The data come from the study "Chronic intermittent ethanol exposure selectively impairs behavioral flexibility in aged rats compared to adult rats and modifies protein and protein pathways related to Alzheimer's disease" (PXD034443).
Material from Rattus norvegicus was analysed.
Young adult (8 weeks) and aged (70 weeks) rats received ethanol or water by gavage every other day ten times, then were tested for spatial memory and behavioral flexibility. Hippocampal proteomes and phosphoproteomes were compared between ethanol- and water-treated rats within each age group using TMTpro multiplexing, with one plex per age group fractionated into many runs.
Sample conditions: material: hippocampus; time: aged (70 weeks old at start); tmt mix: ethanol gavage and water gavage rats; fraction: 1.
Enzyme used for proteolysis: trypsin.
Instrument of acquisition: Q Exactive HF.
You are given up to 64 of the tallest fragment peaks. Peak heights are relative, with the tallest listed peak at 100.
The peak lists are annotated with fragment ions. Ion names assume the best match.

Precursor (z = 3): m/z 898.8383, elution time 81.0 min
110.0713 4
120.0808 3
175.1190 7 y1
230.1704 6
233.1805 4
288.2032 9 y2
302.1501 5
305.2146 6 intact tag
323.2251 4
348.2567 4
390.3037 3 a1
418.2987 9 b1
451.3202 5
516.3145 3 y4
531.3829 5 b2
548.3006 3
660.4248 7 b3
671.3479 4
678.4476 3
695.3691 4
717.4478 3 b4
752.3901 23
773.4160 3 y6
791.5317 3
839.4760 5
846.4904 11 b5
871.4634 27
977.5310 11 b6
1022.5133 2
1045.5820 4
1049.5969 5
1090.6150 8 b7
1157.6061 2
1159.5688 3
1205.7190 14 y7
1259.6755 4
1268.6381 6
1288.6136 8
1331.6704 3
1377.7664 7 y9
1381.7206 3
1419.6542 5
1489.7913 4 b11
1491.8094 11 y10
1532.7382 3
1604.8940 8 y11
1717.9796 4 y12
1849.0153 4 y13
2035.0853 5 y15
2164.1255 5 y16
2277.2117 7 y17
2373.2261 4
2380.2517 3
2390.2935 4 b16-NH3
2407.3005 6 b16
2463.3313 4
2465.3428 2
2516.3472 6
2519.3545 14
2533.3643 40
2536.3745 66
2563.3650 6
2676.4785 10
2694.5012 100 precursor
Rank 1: (tmtpro)-LLEGEMLLNGDK(tmtpro)QEVEIR [secure]
Molecular formula: C105[13C]14H202N26[15N]4O37S
Monoisotopic mass: 2693.4919 Da
Precursor mass error: +0.4 ppm
Explained intensity: 46%
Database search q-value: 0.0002
Taxon: Rattus norvegicus
Order not fixed by the main ion series: G10-D11, Q13-E14, V15-E16